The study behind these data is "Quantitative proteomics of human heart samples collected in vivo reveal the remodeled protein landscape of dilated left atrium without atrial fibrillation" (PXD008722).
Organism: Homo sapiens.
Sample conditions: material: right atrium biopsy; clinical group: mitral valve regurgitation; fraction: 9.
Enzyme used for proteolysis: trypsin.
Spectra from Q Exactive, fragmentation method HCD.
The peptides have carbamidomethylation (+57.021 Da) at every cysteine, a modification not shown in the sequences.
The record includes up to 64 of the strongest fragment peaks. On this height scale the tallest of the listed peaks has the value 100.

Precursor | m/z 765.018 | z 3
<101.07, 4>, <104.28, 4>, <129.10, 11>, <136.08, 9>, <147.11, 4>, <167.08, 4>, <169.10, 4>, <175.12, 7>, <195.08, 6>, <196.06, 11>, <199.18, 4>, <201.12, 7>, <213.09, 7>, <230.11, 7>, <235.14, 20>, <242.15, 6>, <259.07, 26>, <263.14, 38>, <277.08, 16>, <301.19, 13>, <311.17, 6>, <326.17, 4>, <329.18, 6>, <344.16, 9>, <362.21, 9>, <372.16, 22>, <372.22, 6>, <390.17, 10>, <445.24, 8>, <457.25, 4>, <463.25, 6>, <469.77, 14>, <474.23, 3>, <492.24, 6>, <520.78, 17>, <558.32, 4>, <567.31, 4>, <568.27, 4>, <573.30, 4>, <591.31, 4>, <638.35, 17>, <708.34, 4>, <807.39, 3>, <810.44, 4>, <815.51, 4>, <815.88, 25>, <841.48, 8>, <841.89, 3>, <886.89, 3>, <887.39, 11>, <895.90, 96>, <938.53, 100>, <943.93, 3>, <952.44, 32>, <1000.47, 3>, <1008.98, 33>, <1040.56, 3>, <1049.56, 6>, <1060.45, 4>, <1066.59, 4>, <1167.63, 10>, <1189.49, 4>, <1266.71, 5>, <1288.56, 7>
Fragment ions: 175.12 [y1 +R], 1040.56 [y8], 520.78 [y8++], 708.34 [y11++ +MED], 815.88 [y13++ +TN], 895.90 [y14++ +C], 952.44 [y15++ +I], 1008.98 [y16++ +L], 277.08 [b2 +EM(ox)], 390.17 [b3 +L], 886.89 [y14-H2O++], 887.39 [y14-NH3++], 943.93 [y15-NH3++], 1000.47 [y16-NH3++], 213.09 [b2-CH4SO], 259.07 [b2-H2O], 326.17 [b3-CH4SO], 372.16 [b3-H2O], 230.11 [int QT], 101.07 [imm. Q]
Interpretation: EM(ox)LICTNMEDLREQTHTR
Conf.: 0.90
Could also be: none in contention
PTMs: oxidation on M2; Elemental formula: C91H153N29O34S3; Theoretical neutral mass: 2292.0297 Da; Bonds covered: 7 of 17; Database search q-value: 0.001; Species: Homo sapiens; Stretches of unproven order: E1-M2, T6-N7, M8-D10, L11-T17